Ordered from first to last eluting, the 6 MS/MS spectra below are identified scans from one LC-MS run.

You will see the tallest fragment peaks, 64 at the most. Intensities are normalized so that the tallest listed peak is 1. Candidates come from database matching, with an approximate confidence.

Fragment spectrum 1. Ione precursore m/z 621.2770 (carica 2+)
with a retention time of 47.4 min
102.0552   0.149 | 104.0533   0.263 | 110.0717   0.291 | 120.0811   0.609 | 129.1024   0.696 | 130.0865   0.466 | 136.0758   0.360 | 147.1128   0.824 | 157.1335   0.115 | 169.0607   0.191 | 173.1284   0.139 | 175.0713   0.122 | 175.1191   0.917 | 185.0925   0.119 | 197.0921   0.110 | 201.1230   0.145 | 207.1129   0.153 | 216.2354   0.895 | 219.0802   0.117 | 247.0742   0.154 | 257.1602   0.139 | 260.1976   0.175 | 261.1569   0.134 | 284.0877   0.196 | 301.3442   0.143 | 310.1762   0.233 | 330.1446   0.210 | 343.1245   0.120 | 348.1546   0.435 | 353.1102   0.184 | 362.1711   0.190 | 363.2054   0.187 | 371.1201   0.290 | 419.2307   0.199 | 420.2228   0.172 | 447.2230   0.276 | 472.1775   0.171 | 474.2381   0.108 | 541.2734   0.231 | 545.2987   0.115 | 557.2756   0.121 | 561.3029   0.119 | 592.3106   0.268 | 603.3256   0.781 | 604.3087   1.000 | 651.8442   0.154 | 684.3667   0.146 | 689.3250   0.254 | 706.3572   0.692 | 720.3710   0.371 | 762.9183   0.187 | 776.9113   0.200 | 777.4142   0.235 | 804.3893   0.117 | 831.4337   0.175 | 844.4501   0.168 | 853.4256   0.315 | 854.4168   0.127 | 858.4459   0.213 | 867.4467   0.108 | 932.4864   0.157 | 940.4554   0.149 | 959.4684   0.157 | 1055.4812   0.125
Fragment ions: 147.1128 y1 +K, 260.1976 y2 +L, 363.2054 y3 +C, 592.3106 y5 +TQ, 706.3572 y6 +N, 853.4256 y7 +F, 940.4554 y8 +S, 1055.4812 y9 +D, 129.1024 y1-18, 130.0865 y1-17, 474.2381 y4-17, 689.3250 y6-17, 169.0607 b2-18, 284.0877 b3-18, 371.1201 b4-18, 102.0552 a1, 120.0811 immonium F
Putative IDs: {"EGDSFNTQCLK": "99%"}
Explained intensity: 33%
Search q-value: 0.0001
Organism: Mus musculus
Order not fixed by the main ion series: E1-G2, T7-Q8

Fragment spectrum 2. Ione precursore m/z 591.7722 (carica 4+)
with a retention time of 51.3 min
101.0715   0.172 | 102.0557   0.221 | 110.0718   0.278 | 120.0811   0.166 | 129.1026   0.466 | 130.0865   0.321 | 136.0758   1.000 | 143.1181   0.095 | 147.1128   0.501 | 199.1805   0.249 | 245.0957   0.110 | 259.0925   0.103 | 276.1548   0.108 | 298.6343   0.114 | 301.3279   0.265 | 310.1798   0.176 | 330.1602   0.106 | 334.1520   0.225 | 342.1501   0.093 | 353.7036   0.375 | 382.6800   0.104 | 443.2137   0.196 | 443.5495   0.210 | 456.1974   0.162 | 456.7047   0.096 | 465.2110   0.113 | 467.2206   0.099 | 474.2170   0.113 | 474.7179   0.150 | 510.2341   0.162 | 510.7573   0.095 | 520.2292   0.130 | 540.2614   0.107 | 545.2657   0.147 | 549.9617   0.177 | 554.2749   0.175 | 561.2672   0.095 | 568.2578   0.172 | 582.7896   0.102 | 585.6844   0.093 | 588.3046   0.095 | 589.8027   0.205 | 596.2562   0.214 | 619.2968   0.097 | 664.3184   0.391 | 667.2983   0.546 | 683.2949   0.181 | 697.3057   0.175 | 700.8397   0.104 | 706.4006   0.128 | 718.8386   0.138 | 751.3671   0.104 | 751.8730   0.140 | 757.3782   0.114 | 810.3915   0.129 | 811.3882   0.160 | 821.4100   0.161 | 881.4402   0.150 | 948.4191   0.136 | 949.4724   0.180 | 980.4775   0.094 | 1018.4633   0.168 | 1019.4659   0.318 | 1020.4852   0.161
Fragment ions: 147.1128 y1 +K, 706.4006 y6, 353.7036 y6(2+), 949.4724 y8 +QD, 510.7573 y9(2+) +A, 554.2749 y10(2+) +S, 589.8027 y11(2+) +A, 330.1602 b2 +[+42.0106]-MR, 467.2206 b3 +H, 596.2562 b4 +E, 298.6343 b4(2+), 667.2983 b5 +A, 334.1520 b5(2+), 382.6800 b6(2+) +P, 456.1974 b7(2+) +M[+15.9949], 520.2292 b8(2+) +Q, 697.3057 b18(3+), 129.1026 y1-18, 130.0865 y1-17, 718.8386 y13-17(2+), 101.0715 immonium Q, 102.0557 immonium E, 110.0718 immonium H, 120.0811 immonium F
Putative IDs: {"[+42.0106]-MRHEAPM[+15.9949]QM[+15.9949]ASAQDARFGQK": "99%"}
Explained intensity: 44%
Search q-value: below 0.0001
Organism: Mus musculus
Order not fixed by the main ion series: M1-R2, Q13-D14, A15-G18

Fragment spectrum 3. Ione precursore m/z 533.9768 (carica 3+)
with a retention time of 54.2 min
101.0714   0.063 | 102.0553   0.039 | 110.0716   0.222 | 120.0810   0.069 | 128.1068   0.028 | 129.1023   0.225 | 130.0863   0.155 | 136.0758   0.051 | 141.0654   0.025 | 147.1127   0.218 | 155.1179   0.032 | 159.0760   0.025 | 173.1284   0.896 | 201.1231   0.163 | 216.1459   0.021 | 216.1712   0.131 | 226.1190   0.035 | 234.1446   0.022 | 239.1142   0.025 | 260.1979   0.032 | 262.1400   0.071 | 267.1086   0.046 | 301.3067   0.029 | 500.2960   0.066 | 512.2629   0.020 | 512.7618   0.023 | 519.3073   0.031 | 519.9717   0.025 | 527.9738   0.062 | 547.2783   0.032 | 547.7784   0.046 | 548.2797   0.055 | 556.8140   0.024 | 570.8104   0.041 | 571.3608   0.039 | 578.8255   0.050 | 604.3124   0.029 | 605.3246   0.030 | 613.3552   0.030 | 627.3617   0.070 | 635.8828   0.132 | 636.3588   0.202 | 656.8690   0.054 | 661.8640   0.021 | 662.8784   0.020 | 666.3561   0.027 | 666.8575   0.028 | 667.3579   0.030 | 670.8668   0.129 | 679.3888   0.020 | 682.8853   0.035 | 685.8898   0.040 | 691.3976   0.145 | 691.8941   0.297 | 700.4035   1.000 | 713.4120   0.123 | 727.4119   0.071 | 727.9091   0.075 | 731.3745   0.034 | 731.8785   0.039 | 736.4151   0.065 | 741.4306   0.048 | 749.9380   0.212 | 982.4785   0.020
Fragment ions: 147.1127 y1 +K, 260.1979 y2 +L, 571.3608 y9(2+), 635.8828 y10(2+) +E, 700.4035 y11(2+) +E, 749.9380 y12(2+) +V, 500.2960 y12(3+), 201.1231 b2 +TV, 670.8668 b11(2+), 727.4119 b12(2+) +L, 129.1023 y1-18, 130.0863 y1-17, 691.3976 y11-18(2+), 691.8941 y11-17(2+), 741.4306 y12-17(2+), 661.8640 b11-18(2+), 173.1284 a2, 527.9738 prec-18(3+), 101.0714 immonium Q, 102.0553 immonium E, 727.9091 b12(2+) M+1
Putative IDs: {"TVEETVRRLQQLK": "99%"}
Explained intensity: 66%
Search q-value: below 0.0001
Organism: Mus musculus
Order not fixed by the main ion series: T5-Q11

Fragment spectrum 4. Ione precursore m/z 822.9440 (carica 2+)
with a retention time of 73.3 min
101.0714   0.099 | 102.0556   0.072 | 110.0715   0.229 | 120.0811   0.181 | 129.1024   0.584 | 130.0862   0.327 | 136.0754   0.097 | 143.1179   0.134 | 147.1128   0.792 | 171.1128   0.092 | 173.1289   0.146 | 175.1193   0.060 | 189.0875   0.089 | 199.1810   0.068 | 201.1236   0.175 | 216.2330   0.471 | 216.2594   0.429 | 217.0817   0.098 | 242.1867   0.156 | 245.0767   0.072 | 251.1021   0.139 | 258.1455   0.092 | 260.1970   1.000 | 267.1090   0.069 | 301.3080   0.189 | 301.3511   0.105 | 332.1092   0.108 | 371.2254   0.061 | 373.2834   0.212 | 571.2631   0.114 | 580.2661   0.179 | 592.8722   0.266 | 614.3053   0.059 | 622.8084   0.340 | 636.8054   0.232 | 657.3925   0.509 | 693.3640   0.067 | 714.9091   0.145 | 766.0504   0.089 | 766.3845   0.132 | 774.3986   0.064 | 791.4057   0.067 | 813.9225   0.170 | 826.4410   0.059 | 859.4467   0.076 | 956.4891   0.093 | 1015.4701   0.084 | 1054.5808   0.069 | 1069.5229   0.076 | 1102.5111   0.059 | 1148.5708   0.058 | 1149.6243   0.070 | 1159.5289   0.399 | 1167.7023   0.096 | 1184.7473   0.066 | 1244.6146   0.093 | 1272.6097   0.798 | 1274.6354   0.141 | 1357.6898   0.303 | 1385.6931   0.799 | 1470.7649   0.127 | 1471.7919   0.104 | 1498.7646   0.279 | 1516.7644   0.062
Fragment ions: 147.1128 y1 +K, 260.1970 y2 +L, 373.2834 y3 +I, 1184.7473 y11, 592.8722 y11(2+), 657.3925 y12(2+) +E, 714.9091 y13(2+) +D, 217.0817 b2 +SE, 332.1092 b3 +D, 1015.4701 b9, 1102.5111 b10 +S, 1159.5289 b11 +G, 580.2661 b11(2+), 1272.6097 b12 +L, 636.8054 b12(2+), 1385.6931 b13 +I, 1498.7646 b14 +L, 129.1024 y1-18, 130.0862 y1-17, 242.1867 y2-18, 1167.7023 y11-17, 571.2631 b11-18(2+), 189.0875 a2, 1244.6146 a12, 1357.6898 a13, 143.1179 int(GL-28), 171.1128 int(GL), 173.1289 int(SL-28), 201.1236 int(SL), 245.0767 int(ED), 258.1455 int(LSG), 102.0556 immonium E
Putative IDs: {"SEDEPTRSLSGLILK": "99%"}
Explained intensity: 68%
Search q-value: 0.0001
Order not fixed by the main ion series: S1-E2, P5-L9

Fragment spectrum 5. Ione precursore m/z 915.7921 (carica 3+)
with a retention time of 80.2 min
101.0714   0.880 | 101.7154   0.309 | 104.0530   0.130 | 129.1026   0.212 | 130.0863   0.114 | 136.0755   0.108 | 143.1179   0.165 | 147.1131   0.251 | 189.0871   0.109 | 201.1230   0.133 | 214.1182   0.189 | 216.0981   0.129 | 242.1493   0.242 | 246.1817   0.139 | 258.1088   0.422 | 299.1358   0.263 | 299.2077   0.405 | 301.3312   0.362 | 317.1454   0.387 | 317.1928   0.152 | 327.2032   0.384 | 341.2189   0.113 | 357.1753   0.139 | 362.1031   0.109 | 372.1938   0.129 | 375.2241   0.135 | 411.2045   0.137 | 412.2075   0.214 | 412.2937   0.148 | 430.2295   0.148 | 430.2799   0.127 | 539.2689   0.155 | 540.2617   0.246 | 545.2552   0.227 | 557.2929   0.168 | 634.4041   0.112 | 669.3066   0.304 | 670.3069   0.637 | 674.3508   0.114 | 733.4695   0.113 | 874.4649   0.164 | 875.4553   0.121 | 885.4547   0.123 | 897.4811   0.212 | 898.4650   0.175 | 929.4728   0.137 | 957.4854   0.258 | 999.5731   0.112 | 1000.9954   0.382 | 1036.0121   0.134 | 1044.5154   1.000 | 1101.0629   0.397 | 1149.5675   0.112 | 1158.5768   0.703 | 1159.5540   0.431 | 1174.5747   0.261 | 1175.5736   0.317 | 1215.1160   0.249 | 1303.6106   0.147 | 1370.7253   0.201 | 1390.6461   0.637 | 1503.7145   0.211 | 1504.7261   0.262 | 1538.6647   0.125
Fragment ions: 147.1131 y1 +K, 634.4041 y5, 733.4695 y6 +V, 999.5731 y8 +HE, 1370.7253 y11 +GQW, 885.4547 y15(2+), 957.4854 y17(2+) +GS, 1000.9954 y18(2+) +S, 1044.5154 y19(2+) +S, 1101.0629 y20(2+) +I, 1158.5768 y21(2+) +D, 1215.1160 y22(2+) +I, 189.0871 b2 +TS, 317.1454 b3 +Q, 430.2295 b4 +I, 545.2552 b5 +D, 129.1026 y1-18, 130.0863 y1-17, 201.1230 y2-17, 1036.0121 y19-17(2+), 1149.5675 y21-18(2+), 299.1358 b3-18, 357.1753 int(QID), 101.0714 immonium Q
Putative IDs: {"TSQIDISSGSGLNDGQWHEVRFLAK": "99%"}
Explained intensity: 43%
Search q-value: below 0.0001
Organism: Mus musculus
Order not fixed by the main ion series: T1-S2, G9-S10, G11-D14, G15-W17, H18-E19, R21-A24
Probable second peptide in the scan: GVGIISEGNETVEDIAAR (2+, m/z 915.46): 214.1182 b3, 317.1928 y3, 327.2032 b4, 430.2799 y4, 674.3508 y6, 874.4649 y8, 1174.5747 y11, 1303.6106 y12, 1390.6461 y13

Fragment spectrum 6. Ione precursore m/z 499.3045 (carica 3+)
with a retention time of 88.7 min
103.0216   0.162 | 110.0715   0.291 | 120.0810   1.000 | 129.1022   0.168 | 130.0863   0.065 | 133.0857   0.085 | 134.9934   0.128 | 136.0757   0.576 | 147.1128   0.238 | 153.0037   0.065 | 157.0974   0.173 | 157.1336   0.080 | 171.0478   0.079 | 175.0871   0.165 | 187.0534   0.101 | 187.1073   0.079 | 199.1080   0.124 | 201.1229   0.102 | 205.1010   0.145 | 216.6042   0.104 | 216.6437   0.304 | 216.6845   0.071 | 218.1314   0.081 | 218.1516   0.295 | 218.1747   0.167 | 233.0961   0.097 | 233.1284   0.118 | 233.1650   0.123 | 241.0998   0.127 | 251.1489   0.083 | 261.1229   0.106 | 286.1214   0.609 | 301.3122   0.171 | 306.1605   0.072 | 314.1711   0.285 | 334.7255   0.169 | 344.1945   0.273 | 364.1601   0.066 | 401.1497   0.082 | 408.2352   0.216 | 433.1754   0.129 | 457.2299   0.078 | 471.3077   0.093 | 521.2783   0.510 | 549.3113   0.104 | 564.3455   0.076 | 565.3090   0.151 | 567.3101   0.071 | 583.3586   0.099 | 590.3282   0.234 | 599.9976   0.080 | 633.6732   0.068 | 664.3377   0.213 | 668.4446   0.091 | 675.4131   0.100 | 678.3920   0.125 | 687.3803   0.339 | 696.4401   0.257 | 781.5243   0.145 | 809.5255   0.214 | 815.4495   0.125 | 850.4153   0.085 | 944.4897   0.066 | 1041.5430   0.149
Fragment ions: 147.1128 y1 +K, 590.3282 y6, 687.3803 y7 +P, 344.1945 y7(2+), 583.3586 b5, 696.4401 b6 +L, 809.5255 b7 +L, 129.1022 y1-18, 130.0863 y1-17, 564.3455 b11-18(2+), 157.1336 a2, 668.4446 a6, 781.5243 a7, 120.0810 immonium F
Putative IDs: {"ALLRELLPPAAGFK": "90%"}
Explained intensity: 30%
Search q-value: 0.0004
Organism: Mus musculus
Order not fixed by the main ion series: A1-E5, P9-F13

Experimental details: The sample under study is from Mus musculus. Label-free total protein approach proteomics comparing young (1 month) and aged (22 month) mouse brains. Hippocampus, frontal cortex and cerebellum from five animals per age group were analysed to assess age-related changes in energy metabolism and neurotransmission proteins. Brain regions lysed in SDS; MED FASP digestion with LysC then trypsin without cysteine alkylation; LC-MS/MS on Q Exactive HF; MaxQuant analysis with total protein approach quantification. Protease: trypsin. Instrument: Q Exactive HF (fragmentation by HCD).